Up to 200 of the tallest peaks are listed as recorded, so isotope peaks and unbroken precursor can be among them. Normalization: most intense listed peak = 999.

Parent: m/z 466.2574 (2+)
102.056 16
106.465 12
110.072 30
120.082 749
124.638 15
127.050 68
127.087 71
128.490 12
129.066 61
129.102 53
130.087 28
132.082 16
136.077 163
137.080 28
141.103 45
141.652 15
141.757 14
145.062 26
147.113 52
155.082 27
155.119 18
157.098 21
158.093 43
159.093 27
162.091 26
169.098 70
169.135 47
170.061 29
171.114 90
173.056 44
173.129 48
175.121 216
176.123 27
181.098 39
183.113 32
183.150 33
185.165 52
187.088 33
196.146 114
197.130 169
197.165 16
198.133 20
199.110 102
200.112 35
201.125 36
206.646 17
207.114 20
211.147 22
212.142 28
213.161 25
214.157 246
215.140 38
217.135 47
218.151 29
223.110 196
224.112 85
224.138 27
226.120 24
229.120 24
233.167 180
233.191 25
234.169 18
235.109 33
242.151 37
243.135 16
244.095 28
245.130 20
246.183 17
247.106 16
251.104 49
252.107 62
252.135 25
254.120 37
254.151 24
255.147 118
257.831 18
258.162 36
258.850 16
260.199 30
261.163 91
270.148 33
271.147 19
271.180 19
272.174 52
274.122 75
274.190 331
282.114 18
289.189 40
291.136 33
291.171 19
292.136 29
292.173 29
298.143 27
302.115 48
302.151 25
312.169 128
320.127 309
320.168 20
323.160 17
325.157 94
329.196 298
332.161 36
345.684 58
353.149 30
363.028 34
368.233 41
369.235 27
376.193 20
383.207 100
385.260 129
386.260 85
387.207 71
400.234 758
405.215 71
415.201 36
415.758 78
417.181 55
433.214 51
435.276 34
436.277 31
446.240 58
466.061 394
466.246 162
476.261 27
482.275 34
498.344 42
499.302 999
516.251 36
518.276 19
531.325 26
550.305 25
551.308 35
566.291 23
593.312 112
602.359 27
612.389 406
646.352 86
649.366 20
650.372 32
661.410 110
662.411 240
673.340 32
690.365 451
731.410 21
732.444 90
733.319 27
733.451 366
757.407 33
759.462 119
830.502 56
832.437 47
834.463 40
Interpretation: GDFLVAGPR
Match probability: 0.99
Alternatives: none
Calculated monoisotopic mass: 930.4923 Da; Precursor error: +8.5 ppm; Explained intensity: 43%; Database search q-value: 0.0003; Precursor neutral mass: 930.500 Da
Fragment annotation: 120.082 is immonium F, 127.087 is int GP-CO, 129.066 is int AG, 145.062 is a2, 155.082 is int GP, 158.093 is y1-NH3, 171.114 is int VA, 173.056 is b2, 175.121 is y1, 176.123 is y1 M+1, 185.165 is int LV-CO, 213.161 is int LV, 226.120 is int AGP, 233.167 is int FL-CO, 234.169 is int FL-CO M+1, 255.147 is y2-NH3, 261.163 is int FL, 272.174 is y2, 302.115 is b3-H2O, 312.169 is y3-NH3, 320.127 is b3, 329.196 is y3, 376.193 is int DFL, 383.207 is y4-NH3, 400.234 is y4, 405.215 is a4, 415.201 is b4-H2O, 433.214 is b4, 482.275 is y5-NH3, 499.302 is y5, 612.389 is y6, 759.462 is y7
Likely interfering peptide: TPAYIPIR [z=2] - 199.110 is b2, 270.148 is b3, 385.260 is y3, 498.344 is y4, 661.410 is y5, 732.444 is y6

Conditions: The protein sample was treated with trypsin for digestion. These are HCD spectra acquired on Orbitrap Fusion Lumos.